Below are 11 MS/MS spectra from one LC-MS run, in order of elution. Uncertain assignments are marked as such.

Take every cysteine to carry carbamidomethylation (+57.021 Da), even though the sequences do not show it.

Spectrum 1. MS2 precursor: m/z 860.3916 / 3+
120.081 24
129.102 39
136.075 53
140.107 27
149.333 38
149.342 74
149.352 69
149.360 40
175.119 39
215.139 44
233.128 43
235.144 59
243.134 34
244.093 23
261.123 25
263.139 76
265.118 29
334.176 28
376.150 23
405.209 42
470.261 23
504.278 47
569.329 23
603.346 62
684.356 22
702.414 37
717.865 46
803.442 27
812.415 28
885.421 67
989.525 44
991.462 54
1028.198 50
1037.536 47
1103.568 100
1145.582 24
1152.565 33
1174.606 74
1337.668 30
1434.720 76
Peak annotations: 120.081 [immonium F]; 136.075 [immonium Y]; 175.119 [y1]; 244.093 [int(GEG)]; 265.118 [a2]; 334.176 [int(VAY)]; 376.150 [b3-H2O]; 885.421 [y16++]; 991.462 [y18++]; 1037.536 [y10]; 1152.565 [y11]
Assignment: EYTGFPDPYDELN(+0.98)TGKGEGVAYR
Match confidence: about even
Next best: none

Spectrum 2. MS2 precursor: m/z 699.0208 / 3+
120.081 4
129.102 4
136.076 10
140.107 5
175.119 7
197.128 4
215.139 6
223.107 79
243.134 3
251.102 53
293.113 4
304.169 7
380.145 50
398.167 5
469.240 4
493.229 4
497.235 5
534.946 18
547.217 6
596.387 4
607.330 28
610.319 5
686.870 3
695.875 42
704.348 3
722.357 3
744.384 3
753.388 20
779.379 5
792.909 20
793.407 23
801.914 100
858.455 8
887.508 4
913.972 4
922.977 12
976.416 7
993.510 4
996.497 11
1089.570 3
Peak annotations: 120.081 [immonium F]; 136.076 [immonium Y]; 175.119 [y1]; 197.128 [int(IT-H2O)]; 215.139 [int(IT)]; 223.107 [a2]; 243.134 [int(EL)]; 251.102 [b2]; 293.113 [int(YE)]; 304.169 [y4++]; 380.145 [b3]; 398.167 [int(PDGQ)]; 493.229 [b4]; 497.235 [int(PDGQV)]; 607.330 [y4]; 610.319 [int(PDGQVI)]; 686.870 [y12-H2O++]; 695.875 [y12++]; 704.348 [y5-H2O]; 722.357 [y5]; 744.384 [y13-H2O++]; 753.388 [y13++]; 779.379 [y6]; 792.909 [y14-H2O++]; 793.407 [y14-NH3++]; 801.914 [y14++]; 858.455 [y15++]; 913.972 [y16-H2O++]; 922.977 [y16++]; 993.510 [y8]; 1089.570 [y9-NH3]
Assignment: SYELPDGQVITIGN(+0.98)ERFR
Match confidence: almost certain
Next best: none
Residues whose order the peaks leave open: S1-Y2, G7-I10, T11-I12, E15-F17

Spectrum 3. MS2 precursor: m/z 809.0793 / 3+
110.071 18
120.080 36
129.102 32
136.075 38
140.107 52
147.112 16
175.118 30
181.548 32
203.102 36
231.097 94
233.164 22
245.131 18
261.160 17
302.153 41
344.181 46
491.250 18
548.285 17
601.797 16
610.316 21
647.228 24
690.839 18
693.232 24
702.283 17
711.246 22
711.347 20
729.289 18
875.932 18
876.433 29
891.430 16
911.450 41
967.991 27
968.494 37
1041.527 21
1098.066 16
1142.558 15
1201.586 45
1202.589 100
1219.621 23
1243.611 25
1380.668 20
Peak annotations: 110.071 [immonium H]; 120.080 [immonium F]; 129.102 [y1-H2O]; 136.075 [immonium Y]; 147.112 [y1]; 203.102 [a2]; 231.097 [b2]; 233.164 [int(LF-CO)]; 261.160 [int(LF)]; 344.181 [b3]; 491.250 [b4]; 548.285 [y4]; 690.839 [y11++]; 711.347 [y5]; 875.932 [y15++]; 876.433 [y15++ isotope]; 911.450 [y16++]; 967.991 [y17++]; 968.494 [y17++ isotope]; 1041.527 [y18++]; 1098.066 [y19++]; 1142.558 [y9]; 1243.611 [y10]; 1380.668 [y11]
Assignment: TELFIAAEGIHTGQFVYCGK(+56.03)K
Match confidence: more likely than not
Next best: none

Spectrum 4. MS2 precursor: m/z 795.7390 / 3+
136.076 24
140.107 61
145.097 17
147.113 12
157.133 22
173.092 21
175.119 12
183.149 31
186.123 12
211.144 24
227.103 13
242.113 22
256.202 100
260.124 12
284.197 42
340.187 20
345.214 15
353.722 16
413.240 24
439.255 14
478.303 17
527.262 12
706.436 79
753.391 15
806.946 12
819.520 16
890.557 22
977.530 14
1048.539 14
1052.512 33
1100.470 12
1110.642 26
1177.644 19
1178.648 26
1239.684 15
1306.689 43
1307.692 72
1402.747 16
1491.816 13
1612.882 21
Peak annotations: -
Assignment: unidentified

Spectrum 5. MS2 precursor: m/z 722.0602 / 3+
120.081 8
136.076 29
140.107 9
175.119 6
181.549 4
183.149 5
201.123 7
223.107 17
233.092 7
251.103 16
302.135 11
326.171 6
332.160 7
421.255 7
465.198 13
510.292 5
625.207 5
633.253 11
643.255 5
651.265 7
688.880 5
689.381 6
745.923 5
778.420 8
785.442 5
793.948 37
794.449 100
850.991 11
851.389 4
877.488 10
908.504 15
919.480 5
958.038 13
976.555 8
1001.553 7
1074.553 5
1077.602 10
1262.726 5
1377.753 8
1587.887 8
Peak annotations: 120.081 [immonium F]; 136.076 [immonium Y]; 175.119 [y1]; 201.123 [int(TV)]; 223.107 [a2]; 233.092 [b2-H2O]; 251.103 [b2]; 302.135 [int(SVD)]; 326.171 [int(DIP)]; 332.160 [b3-H2O]; 421.255 [y3]; 465.198 [b4]; 510.292 [int(PLDK(+56.03))]; 688.880 [y11++]; 689.381 [y11++ isotope]; 778.420 [y6]; 785.442 [y13-NH3++]; 793.948 [y13++]; 877.488 [y7]; 976.555 [y8]; 1077.602 [y9]
Assignment: YSVDIPLDK(+56.03)TVVNKDVFR
Match confidence: highly likely
Next best: none
Residues whose order the peaks leave open: Y1-S2, V3-D4, P6-L7, D8-K9, N13-D15, V16-F17

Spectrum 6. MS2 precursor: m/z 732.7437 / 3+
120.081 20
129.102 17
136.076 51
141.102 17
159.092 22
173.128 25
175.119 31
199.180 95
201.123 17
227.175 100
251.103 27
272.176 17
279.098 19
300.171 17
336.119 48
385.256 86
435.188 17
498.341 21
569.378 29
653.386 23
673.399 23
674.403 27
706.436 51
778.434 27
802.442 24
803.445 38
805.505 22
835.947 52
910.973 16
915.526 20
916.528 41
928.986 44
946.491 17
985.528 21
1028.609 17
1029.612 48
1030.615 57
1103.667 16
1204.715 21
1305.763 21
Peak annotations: 136.076 [immonium Y]; 159.092 [immonium W]; 175.119 [y1]; 199.180 [a2]; 227.175 [b2]; 251.103 [int(SY)]; 272.176 [int(IW-CO)]; 300.171 [int(IW)]; 385.256 [y3]; 498.341 [y4]; 569.378 [y5]; 653.386 [y11++]; 706.436 [y6]; 778.434 [y13++]; 805.505 [y7]; 835.947 [y14++]; 928.986 [y15++]; 985.528 [y16++]; 1103.667 [y9]; 1204.715 [y10]; 1305.763 [y11]
Assignment: LIIWDSYTTNK(+56.03)VHAIPLR
Match confidence: highly likely
Next best: none
Residues whose order the peaks leave open: S6-Y7, N10-K11, P16-L17

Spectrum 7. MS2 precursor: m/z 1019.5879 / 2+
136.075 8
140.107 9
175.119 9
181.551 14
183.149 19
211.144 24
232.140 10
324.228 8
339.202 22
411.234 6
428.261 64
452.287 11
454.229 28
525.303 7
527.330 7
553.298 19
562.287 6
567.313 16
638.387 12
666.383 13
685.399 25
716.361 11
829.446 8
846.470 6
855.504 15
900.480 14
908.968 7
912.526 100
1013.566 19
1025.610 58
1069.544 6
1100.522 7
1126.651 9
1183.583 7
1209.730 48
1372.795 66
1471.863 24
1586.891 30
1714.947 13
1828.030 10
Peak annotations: 136.075 [immonium Y]; 175.119 [y1]; 183.149 [a2]; 211.144 [b2]; 232.140 [y2]; 324.228 [b3]; 339.202 [int(PLQ)]; 411.234 [y4-NH3]; 428.261 [y4]; 452.287 [b4]; 454.229 [int(PLQD)]; 527.330 [y5]; 553.298 [int(PLQDV)]; 562.287 [int(DVYK(+56.03))]; 567.313 [b5]; 638.387 [a6]; 666.383 [b6]; 685.399 [y7]; 716.361 [int(PLQDVY)]; 829.446 [b7]; 855.504 [y9]; 912.526 [y10]; 1013.566 [b8]; 1025.610 [y11]; 1126.651 [b9]; 1209.730 [y12]; 1372.795 [y13]; 1471.863 [y14]; 1586.891 [y15]; 1714.947 [y16]; 1828.030 [y17]
Assignment: LPLQDVYK(+56.03)IGGIGTVPVGR
Match confidence: highly likely
Next best: none
Residues whose order the peaks leave open: L1-P2, G11-I12, G13-T14, P16-V17

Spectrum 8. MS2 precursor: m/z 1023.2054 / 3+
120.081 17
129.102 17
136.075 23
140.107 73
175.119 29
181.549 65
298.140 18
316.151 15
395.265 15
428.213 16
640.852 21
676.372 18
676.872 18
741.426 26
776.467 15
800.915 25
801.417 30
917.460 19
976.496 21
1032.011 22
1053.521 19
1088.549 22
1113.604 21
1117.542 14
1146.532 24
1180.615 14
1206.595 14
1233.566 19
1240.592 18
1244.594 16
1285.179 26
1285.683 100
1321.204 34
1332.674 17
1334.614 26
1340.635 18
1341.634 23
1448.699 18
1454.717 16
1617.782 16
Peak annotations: -
Assignment: none found

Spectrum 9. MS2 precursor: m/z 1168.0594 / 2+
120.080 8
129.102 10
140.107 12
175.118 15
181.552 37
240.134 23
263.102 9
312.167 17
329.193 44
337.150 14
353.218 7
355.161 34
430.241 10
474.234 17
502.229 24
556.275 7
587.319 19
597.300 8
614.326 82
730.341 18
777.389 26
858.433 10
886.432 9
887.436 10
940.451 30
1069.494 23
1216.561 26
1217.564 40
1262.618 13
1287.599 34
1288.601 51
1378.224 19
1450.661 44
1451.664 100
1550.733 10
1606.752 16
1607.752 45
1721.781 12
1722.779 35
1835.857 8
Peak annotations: 120.080 [immonium F]; 175.118 [y1]; 240.134 [b2-NH3]; 263.102 [int(DF)]; 312.167 [y3-NH3]; 329.193 [y3]; 355.161 [b3-NH3]; 430.241 [y4]; 502.229 [b4-NH3]; 597.300 [y6-NH3]; 614.326 [y6]; 777.389 [y7]; 940.451 [y8]; 1069.494 [y9]; 1216.561 [y10]; 1287.599 [y11]; 1288.601 [y11 isotope]; 1450.661 [y12]; 1606.752 [y14]; 1721.781 [b14]
Assignment: QKDFLD(-18.01)GVYAFEYYPSTPGR
Match confidence: more likely than not
Next best: QKD(-18.01)FLDGVYAFEYYPSTPGR [less likely]
Positional isomers that this scan does not fully resolve.

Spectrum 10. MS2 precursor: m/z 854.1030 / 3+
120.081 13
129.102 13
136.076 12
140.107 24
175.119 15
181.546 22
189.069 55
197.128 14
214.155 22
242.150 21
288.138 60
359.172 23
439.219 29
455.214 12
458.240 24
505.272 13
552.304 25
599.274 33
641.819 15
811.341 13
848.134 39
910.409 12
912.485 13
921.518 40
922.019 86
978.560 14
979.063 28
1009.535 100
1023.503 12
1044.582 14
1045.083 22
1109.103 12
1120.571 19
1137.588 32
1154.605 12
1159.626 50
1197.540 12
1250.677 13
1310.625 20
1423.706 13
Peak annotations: 120.081 [immonium F]; 129.102 [y1-H2O]; 136.076 [immonium Y]; 189.069 [b2]; 214.155 [int(LQ-CO)]; 242.150 [int(LQ)]; 288.138 [b3]; 359.172 [int(PFN)]; 439.219 [y3]; 458.240 [int(PFNV)]; 505.272 [y8++]; 552.304 [y4]; 599.274 [b10++]; 912.485 [y7]; 1009.535 [y8]; 1120.571 [y9-NH3]; 1137.588 [y9]; 1197.540 [b10]; 1250.677 [y10]; 1310.625 [b11]; 1423.706 [b12]
Assignment: MGVVECAK(+56.03)HELLQPFNVLYEK
Match confidence: about even
Next best: none

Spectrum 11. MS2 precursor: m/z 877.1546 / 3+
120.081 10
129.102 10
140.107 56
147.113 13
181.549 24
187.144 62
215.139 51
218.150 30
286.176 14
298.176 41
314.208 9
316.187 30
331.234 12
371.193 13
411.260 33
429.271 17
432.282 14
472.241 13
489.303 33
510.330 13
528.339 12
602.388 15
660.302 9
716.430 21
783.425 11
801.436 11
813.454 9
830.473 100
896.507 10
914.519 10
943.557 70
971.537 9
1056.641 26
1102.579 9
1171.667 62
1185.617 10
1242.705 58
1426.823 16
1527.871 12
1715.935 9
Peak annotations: 129.102 [y1-H2O]; 147.113 [y1]; 187.144 [a2]; 215.139 [b2]; 218.150 [y2]; 286.176 [int(TK(+56.03))]; 298.176 [b3-H2O]; 314.208 [y3-NH3]; 316.187 [b3]; 331.234 [y3]; 371.193 [int(K(+56.03)AD)]; 411.260 [b4-H2O]; 429.271 [b4]; 432.282 [y4]; 472.241 [int(TK(+56.03)AD)]; 489.303 [y5]; 510.330 [b5-H2O]; 528.339 [b5]; 602.388 [y6]; 716.430 [y7]; 783.425 [b8-H2O]; 801.436 [b8]; 813.454 [y8-NH3]; 830.473 [y8]; 896.507 [b9-H2O]; 914.519 [b9]; 943.557 [y9]; 971.537 [b10]; 1056.641 [y10]; 1102.579 [b11]; 1171.667 [y11]; 1185.617 [b12-H2O]; 1242.705 [y12]; 1426.823 [y13]; 1527.871 [y14]; 1715.935 [y16]
Assignment: TLTIVDTGIGMTK(+56.03)ADLINNLGTIAK
Match confidence: about even
Next best: TLTLVDTGIGMTK(+56.03)ADLINNLGTIAK [about even]
Leucine and isoleucine cannot be told apart here.

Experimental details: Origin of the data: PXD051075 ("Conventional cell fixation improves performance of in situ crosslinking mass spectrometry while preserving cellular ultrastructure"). Species listed for the study: Escherichia coli and Homo sapiens. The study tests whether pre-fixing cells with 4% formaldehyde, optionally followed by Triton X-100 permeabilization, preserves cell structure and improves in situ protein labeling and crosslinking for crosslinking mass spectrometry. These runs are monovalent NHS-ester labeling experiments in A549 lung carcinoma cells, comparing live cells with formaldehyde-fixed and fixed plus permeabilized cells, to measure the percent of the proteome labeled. Experimental condition: strain: A549; material: cells; treatment: 4% formaldehyde fixation; dose: 1 mM labeling reagent; time: 30 min labeling; medium: Ham's F-12K with 10% FBS. Proteins were cut into peptides with trypsin. Precursors were fragmented using HCD; instrument: Orbitrap Eclipse.